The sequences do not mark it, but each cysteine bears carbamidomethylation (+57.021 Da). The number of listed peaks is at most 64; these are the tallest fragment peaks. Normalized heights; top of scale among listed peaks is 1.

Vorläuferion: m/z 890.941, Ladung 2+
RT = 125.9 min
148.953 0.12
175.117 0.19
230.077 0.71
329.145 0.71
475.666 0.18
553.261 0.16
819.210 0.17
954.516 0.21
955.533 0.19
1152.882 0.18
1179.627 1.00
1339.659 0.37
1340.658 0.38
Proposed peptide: DNVICPGAPDFLAHVR
How sure: probable
Mods: only the fixed ones | Formula: C78H121N23O23S | Theoretical neutral mass: 1779.8726 Da | Bonds covered: 6 of 15 | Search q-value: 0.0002 | Organism: Homo sapiens | Cleavage: one end was not made by the enzyme
Assignments:
y_1	175.117
b_2	230.077
b_3	329.145
y_8	954.516
y_11	1179.627
y_12	1339.659
y_12 13C	1340.658

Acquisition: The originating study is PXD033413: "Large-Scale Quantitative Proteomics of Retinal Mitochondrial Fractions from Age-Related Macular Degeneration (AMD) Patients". The sample analysed here came from Homo sapiens. Conditions of this sample: material: retinal pigment epithelium, organelle-enriched fraction; clinical group: early AMD (Minnesota Grading System stage 2). Proteins were subjected to digestion with trypsin. The measurements were made on Orbitrap Fusion Lumos.